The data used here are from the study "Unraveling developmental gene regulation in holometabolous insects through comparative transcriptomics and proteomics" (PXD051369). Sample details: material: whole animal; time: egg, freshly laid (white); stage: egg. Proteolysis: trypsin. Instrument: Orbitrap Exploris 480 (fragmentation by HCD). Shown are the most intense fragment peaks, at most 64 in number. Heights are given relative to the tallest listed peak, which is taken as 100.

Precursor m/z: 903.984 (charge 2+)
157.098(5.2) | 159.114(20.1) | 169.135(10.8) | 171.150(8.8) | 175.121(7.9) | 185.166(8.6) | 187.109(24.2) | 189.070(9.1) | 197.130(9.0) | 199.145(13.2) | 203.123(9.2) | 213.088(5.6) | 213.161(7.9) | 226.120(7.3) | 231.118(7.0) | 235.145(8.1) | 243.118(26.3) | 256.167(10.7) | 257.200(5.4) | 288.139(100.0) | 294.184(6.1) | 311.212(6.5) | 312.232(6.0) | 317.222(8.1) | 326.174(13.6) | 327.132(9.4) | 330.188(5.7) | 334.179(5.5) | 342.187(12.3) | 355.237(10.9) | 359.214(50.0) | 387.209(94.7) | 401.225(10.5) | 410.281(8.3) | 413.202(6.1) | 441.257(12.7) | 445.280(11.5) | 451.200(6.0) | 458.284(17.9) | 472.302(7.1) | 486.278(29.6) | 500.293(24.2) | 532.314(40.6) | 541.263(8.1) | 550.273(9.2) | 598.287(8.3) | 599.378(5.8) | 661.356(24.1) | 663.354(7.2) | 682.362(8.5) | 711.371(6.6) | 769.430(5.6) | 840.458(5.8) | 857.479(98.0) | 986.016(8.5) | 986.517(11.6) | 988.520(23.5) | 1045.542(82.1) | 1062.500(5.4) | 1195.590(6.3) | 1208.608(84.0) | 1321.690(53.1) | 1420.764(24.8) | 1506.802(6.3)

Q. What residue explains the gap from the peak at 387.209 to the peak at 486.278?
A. Difference 99.069, in line with valine (V) (residue mass 99.068).

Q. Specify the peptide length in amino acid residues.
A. The peptide has 17 residues.

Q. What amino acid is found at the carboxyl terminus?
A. K = lysine.

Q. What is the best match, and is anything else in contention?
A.
1. VGMVVIYGMPVESQGIK (0.99)

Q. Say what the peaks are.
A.
157.098: b2+
169.135: int. PV-CO
171.150: int. VV-CO
185.166: int. VI-CO
189.070: int. GM
197.130: int. PV
199.145: int. VV
203.123: int. MV-CO
213.161: int. VI
231.118: int. MV
288.139: b3+
312.232: int. VVI
317.222: y3+
326.174: int. PVE
330.188: int. MVV
334.179: int. IYG
359.214: a4+
387.209: b4+
445.280: y4+
458.284: a5+
486.278: b5+
532.314: y5+
541.263: int. PVESQ
598.287: int. PVESQG
661.356: y6+
840.458: y8-NH3+
857.479: y8+
988.520: y9+
1045.542: y10+
1208.608: y11+
1321.690: y12+
1420.764: y13+

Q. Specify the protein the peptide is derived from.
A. Uncharacterized protein (A0A8R2DMM1), residues 154 to 170; number of other genes with the same peptide: 7.